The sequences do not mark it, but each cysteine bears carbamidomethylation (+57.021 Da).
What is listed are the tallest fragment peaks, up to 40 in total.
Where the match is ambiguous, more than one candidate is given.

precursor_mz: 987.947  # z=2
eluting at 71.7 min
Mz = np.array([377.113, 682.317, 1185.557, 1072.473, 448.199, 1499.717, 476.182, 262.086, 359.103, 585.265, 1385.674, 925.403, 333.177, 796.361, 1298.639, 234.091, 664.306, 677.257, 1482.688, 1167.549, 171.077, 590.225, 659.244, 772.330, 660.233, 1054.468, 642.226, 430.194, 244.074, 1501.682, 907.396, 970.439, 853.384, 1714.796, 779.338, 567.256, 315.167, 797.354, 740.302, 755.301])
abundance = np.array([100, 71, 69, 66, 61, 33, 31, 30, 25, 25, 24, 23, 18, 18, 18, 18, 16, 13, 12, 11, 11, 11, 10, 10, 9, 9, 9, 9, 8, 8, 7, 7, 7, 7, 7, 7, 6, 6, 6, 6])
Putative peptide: CTDVNSIIFENPHN[Deamidated]GEK (0.99)
Formula: C83H127N23O31S | Monoisotopic mass: 1973.8789 Da | Intensity explained: 85% | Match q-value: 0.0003 | Organism: Bombyx mori | Neutral mass: 1973.879 Da
Marked peaks: 333.177 -> y3, 585.265 -> y5, 682.317 -> y6, 796.361 -> y7, 925.403 -> y8, 1072.473 -> y9, 1185.557 -> y10, 1298.639 -> y11, 1385.674 -> y12, 1499.717 -> y13, 262.086 -> b2, 377.113 -> b3, 476.182 -> b4, 590.225 -> b5, 677.257 -> b6, 315.167 -> y3-H2O, 430.194 -> y4-H2O, 567.256 -> y5-H2O, 664.306 -> y6-H2O, 779.338 -> y7-NH3, 907.396 -> y8-H2O, 1054.468 -> y9-H2O, 1167.549 -> y10-H2O, 1482.688 -> y13-NH3, 244.074 -> b2-H2O, 359.103 -> b3-H2O, 659.244 -> b6-H2O, 660.233 -> b6-NH3, 772.330 -> b7-H2O, 234.091 -> a2

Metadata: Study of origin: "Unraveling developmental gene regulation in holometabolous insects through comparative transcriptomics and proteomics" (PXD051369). Sample origin: Bombyx mori. Sample details: material: whole animal; time: pupa, day 3 post-pupation; stage: pupa. The proteins had been digested by trypsin. The instrument was Orbitrap Exploris 480, and the fragmentation method was HCD.